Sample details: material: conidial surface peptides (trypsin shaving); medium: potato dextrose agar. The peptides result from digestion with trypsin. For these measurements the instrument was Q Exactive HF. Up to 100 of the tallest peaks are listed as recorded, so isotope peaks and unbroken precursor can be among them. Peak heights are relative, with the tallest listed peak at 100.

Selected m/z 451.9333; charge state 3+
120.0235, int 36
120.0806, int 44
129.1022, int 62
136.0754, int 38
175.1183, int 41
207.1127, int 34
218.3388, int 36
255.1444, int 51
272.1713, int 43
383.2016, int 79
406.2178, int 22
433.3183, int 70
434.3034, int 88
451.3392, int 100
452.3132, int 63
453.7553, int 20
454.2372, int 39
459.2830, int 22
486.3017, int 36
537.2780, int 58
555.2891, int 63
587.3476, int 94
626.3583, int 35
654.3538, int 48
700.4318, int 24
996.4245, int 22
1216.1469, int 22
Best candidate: RAPETVLTTLPR
Match confidence: very strong, 99%
Lower-ranked matches: -
Theoretical neutral mass: 1352.7776 Da
Mass error: +0.3 ppm
Explained intensity: 41%
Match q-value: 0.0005
Residues the ladder does not order: R1-E4, T9-L10
Fragment assignments: y1 175.1183, y2-17 255.1444, y2 272.1713, b4 454.2372, y4 486.3017, b5-18 537.2780, b5 555.2891, y5 587.3476, a6 626.3583, b6 654.3538, y6 700.4318